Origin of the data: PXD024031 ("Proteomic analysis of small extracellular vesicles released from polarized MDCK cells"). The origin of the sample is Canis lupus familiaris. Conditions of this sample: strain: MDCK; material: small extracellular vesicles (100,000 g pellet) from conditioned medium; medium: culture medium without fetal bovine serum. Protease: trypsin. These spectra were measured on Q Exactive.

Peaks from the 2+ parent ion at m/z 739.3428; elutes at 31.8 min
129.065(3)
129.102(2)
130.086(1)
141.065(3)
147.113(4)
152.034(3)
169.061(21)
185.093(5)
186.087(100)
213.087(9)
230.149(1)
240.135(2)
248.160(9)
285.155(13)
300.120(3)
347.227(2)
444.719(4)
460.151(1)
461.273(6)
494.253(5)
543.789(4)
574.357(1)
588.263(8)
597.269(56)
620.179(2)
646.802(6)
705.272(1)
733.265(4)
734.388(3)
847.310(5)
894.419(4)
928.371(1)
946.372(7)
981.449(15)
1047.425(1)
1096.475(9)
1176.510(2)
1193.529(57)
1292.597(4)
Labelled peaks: 147.113 y1+; 248.160 y2+; 347.227 y3+; 461.273 y4+; 574.357 y5+; 734.388 y6+; 894.419 y7+; 981.449 y8+; 1096.475 y9+; 1193.529 y10+; 597.269 y10++; 1292.597 y11+; 646.802 y11++; 186.087 b2+; 285.155 b3+; 129.102 y1-H2O+; 130.086 y1-NH3+; 230.149 y2-H2O+; 1176.510 y10-NH3+; 588.263 y10-H2O++; 169.061 b2-NH3+; 185.093 int PD-CO; 213.087 int PD; 300.120 int PDS; 460.151 int PDSC(+57.02); 620.179 int PDSC(+57.02)C(+57.02); 733.265 int PDSC(+57.02)C(+57.02)I
Best hit: GQVPDSC(+57.02)C(+57.02)INVTK (prob. 99%)
PTMs: carbamidomethylation on C7 and carbamidomethylation on C8; Chemical formula: C59H100N18O22S2; Calculated mass: 1476.6701 Da; Precursor error: +0.6 ppm; Matched intensity: 90%; Backbone bonds with an ion: 11 of 12; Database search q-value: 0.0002; Source protein: CD63 antigen (CD63, A0A8C0RX07); Measured neutral mass: 1476.671 Da